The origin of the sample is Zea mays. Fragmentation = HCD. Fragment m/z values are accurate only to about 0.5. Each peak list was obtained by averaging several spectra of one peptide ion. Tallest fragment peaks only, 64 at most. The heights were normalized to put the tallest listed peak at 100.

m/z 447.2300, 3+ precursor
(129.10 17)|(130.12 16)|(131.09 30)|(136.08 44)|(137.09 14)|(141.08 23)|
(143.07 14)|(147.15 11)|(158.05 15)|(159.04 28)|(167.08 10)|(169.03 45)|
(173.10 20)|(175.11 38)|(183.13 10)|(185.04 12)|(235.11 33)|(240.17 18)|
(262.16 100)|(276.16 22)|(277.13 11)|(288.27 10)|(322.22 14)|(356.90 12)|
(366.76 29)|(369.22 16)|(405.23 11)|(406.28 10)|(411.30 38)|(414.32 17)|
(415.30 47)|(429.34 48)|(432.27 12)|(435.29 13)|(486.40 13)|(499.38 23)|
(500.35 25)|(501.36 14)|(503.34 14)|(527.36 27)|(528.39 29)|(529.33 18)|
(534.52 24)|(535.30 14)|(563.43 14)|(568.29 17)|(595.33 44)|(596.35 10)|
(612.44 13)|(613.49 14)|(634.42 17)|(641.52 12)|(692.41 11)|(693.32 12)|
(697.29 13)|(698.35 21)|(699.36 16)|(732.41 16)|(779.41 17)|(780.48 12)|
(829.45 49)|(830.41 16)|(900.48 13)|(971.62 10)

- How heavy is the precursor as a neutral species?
  The neutral mass is 1338.668 Da, from (m/z − 1.00728) × 3.

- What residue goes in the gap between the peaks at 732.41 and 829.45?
  The observed gap, 97.04, agrees with the residue mass of proline (P), 97.05.

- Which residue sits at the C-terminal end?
  Arginine, written R.

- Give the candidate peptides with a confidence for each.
  SALPAAPHFADSR (prob. 0.99)

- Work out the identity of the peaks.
  262.16 y2, 829.45 y7, 415.30 y7(2+), 595.33 y5, 175.11 y1, 131.09 a2, 366.76 y6(2+), 159.04 b2, 141.08 b2-18, 830.41 y7 13C, 369.22 b4, 732.41 y6, 486.40 y9(2+), 900.48 y8, 596.35 y5 13C, 971.62 y9

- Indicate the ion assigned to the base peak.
  The annotation at m/z 262.16 is y2, which stands for the last 2 residues (SR), charge 1+.

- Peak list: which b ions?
  b2 and b4.

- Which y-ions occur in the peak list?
  y1, y2, y5, y6, y7, y8 and y9.

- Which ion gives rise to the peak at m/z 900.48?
  Ion y8 is the peak at m/z 900.48: the last 8 residues (APHFADSR), charge 1+.